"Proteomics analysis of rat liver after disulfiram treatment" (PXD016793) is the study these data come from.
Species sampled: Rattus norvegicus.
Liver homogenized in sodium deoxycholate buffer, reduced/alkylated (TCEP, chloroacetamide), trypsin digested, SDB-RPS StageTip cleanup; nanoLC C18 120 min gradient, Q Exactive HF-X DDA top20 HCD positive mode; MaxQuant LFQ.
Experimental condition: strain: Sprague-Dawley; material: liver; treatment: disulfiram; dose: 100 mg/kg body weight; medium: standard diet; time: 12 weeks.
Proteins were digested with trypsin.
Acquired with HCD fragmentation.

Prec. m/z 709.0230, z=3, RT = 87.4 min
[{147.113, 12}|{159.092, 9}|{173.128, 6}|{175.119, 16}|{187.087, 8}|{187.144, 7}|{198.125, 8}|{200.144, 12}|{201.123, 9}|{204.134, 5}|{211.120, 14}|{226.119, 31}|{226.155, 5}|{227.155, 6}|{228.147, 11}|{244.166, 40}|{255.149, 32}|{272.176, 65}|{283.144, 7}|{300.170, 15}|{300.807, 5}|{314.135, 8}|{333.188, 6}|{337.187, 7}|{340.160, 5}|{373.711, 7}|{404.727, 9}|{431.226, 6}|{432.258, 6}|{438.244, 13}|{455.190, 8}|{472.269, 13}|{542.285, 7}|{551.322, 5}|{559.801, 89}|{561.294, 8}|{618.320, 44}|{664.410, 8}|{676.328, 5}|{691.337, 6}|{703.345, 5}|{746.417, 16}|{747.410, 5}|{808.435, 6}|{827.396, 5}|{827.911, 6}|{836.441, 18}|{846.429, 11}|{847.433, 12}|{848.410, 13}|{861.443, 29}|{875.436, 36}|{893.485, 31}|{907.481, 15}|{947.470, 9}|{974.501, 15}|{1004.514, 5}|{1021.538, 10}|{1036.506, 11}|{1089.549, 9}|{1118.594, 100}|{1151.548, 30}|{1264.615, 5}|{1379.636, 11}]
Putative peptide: ARPFPD[Dehydrated]GLAEDIDKGEVSAR, probability 85%
Mods: dehydration on D6
Precursor mass error: -6.0 ppm
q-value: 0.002
Precursor neutral mass: 2124.047 Da
Residues whose order the peaks leave open: A1-R2, P3-F4, P5-L8, S18-A19
Matched peaks:
[{147.113, 12} n/a|{159.092, 9} n/a|{173.128, 6} n/a|{175.119, 16} y_1+|{187.087, 8} n/a|{187.144, 7} n/a|{198.125, 8} n/a|{200.144, 12} n/a|{201.123, 9} n/a|{204.134, 5} n/a|{211.120, 14} b_2-NH3+|{226.119, 31} n/a|{226.155, 5} n/a|{227.155, 6} n/a|{228.147, 11} b_2+|{244.166, 40} n/a|{255.149, 32} n/a|{272.176, 65} n/a|{283.144, 7} n/a|{300.170, 15} n/a|{300.807, 5} n/a|{314.135, 8} n/a|{333.188, 6} y_3+|{337.187, 7} n/a|{340.160, 5} n/a|{373.711, 7} y_7++|{404.727, 9} n/a|{431.226, 6} y_8++|{432.258, 6} y_4+|{438.244, 13} n/a|{455.190, 8} n/a|{472.269, 13} b_4+|{542.285, 7} n/a|{551.322, 5} n/a|{559.801, 89} n/a|{561.294, 8} y_5+|{618.320, 44} y_6+|{664.410, 8} n/a|{676.328, 5} n/a|{691.337, 6} n/a|{703.345, 5} p-NH3+++|{746.417, 16} y_7+|{747.410, 5} n/a|{808.435, 6} n/a|{827.396, 5} y_16++|{827.911, 6} n/a|{836.441, 18} b_8+|{846.429, 11} n/a|{847.433, 12} n/a|{848.410, 13} n/a|{861.443, 29} y_8+|{875.436, 36} n/a|{893.485, 31} n/a|{907.481, 15} b_9+|{947.470, 9} n/a|{974.501, 15} n/a|{1004.514, 5} n/a|{1021.538, 10} n/a|{1036.506, 11} b_10+|{1089.549, 9} y_10+|{1118.594, 100} n/a|{1151.548, 30} b_11+|{1264.615, 5} b_12+|{1379.636, 11} b_13+]